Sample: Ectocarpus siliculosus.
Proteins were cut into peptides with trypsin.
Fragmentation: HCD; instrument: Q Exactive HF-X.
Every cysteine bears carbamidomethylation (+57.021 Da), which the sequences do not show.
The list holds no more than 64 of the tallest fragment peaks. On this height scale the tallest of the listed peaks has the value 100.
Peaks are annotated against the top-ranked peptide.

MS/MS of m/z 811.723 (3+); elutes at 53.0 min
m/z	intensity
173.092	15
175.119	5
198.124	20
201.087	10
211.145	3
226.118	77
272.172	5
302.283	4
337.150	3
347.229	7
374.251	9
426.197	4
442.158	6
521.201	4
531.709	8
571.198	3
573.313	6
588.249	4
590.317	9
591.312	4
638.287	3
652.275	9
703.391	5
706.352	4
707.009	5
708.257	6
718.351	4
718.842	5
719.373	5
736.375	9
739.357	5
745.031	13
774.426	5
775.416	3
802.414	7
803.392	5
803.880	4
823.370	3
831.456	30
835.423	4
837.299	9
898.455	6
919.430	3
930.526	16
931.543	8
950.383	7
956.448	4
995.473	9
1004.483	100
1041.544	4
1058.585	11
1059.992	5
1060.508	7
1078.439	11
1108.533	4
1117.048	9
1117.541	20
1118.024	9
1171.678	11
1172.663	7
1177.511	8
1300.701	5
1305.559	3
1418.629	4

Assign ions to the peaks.
347.229 -> y3 +SIK; 590.317 -> y5 +NE; 703.391 -> y6 +I; 774.426 -> y7 +A; 831.456 -> y8 +G; 930.526 -> y9 +V; 1058.585 -> y10 +Q; 1171.678 -> y11 +L; 1300.701 -> y12 +E; 898.455 -> y16^2+; 1004.483 -> y18^2+ +PD; 1117.048 -> y20^2+ +PQ; 745.031 -> y20^3+; 201.087 -> b2 +AE; 426.197 -> b4 +PQ; 638.287 -> b6 +PD; 1041.544 -> y10-NH3; 995.473 -> y18-H2O^2+; 1059.992 -> y19-NH3^2+; 1108.533 -> y20-NH3^2+; 173.092 -> a2; 198.124 -> int PQ-CO; 226.118 -> int PQ; 442.158 -> int PDND; 571.198 -> int PDNDE; 708.257 -> int PDNDEH; 1117.541 -> y20^2+ M+1

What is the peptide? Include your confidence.
* AEPQPDNDEHELQVGAINESIK, 99%